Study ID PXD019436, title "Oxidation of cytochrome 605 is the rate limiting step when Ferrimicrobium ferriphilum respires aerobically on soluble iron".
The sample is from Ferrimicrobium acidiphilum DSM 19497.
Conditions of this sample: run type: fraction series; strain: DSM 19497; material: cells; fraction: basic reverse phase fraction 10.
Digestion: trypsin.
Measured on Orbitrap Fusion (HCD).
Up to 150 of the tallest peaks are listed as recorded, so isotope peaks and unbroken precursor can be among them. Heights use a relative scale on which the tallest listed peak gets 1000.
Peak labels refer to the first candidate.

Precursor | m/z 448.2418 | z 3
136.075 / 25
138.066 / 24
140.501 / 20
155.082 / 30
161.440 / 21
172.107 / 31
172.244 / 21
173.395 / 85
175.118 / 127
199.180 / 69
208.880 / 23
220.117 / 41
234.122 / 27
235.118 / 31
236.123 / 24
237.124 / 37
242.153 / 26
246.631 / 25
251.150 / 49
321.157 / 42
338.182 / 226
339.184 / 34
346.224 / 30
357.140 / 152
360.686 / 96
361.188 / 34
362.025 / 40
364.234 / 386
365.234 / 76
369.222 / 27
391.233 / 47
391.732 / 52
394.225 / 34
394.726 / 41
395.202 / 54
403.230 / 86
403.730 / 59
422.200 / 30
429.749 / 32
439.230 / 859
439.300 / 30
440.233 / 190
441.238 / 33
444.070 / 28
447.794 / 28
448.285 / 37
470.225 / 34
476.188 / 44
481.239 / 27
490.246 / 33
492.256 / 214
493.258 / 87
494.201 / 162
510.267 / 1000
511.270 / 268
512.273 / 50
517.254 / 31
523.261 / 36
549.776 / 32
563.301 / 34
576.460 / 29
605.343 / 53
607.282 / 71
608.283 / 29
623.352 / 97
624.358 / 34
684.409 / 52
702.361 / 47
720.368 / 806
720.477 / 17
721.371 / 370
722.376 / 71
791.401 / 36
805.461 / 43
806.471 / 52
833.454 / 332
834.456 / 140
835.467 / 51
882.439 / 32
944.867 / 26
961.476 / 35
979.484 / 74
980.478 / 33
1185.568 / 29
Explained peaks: 175.12 y1 +R | 338.18 y2 +Y | 439.23 y3 +T | 220.12 y3²⁺ | 510.27 y4 +A | 623.35 y5 +L | 882.44 y8 +GSD | 979.48 y9 +P | 490.25 y9²⁺ | 364.23 b3 +LIH | 605.34 b6 +PGS | 720.37 b7 +D | 360.69 b7²⁺ | 833.45 b8 +L | 321.16 y2-NH3 | 422.20 y3-NH3 | 492.26 y4-H2O | 246.63 y4-H2O²⁺ | 961.48 y9-H2O | 481.24 y9-H2O²⁺ | 549.78 y10-H2O²⁺ | 346.22 b3-H2O | 702.36 b7-H2O | 199.18 a2 | 805.46 a8 | 155.08 PG internal | 235.12 HP internal | 251.15 IH internal | 357.14 PGSD internal | 470.23 PGSDL internal | 136.08 Imm-Y | 339.18 y2+i | 361.19 b7²⁺+i | 365.23 b3+i | 440.23 y3+i | 441.24 y3+2i | 493.26 y4-H2O+i | 511.27 y4+i | 512.27 y4+2i | 624.36 y5+i | 721.37 b7+i | 722.38 b7+2i | 834.46 b8+i | 835.47 b8+2i
Possible sequences:
1. LIHPGSDLATYR, firm
Elemental formula: C60H95N17O18
Calculated monoisotopic mass: 1341.7041 Da
Matched intensity: 80%
Bonds covered: 8 of 11
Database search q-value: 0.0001
Measured neutral mass: 1341.704 Da
Order not shown by the fragments: L1-H3, G5-S6